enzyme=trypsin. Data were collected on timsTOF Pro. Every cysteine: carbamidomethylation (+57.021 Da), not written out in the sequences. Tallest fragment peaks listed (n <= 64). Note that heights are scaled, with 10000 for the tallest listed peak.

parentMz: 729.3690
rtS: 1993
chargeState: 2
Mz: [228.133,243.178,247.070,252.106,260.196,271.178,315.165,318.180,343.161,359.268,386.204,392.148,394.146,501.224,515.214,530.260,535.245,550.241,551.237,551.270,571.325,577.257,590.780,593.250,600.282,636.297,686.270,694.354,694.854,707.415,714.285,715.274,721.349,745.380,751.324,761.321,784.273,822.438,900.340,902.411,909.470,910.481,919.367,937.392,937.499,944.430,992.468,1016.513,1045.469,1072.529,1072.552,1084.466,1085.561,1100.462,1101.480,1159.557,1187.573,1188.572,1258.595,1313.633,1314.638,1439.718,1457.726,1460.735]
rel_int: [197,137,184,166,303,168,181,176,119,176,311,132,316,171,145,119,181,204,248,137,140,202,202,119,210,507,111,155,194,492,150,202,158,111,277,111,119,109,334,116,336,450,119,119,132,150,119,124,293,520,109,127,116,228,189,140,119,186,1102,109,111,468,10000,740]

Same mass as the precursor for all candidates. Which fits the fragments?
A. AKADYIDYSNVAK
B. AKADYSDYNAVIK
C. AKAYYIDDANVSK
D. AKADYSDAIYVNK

B
Matched b and y ions stand at 6 for A, 13 for B, 3 for C and 10 for D.

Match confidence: 99%
Peak labels:
a3 243.18
y2 260.20
b3 271.18
y3 359.27
b4 386.20
b10²⁺ 550.24
b6 636.30
y6 707.42
b7 751.32
y7 822.44
y8 909.47
y9 1072.53
y10 1187.57
y11 1258.60
precursor 1457.73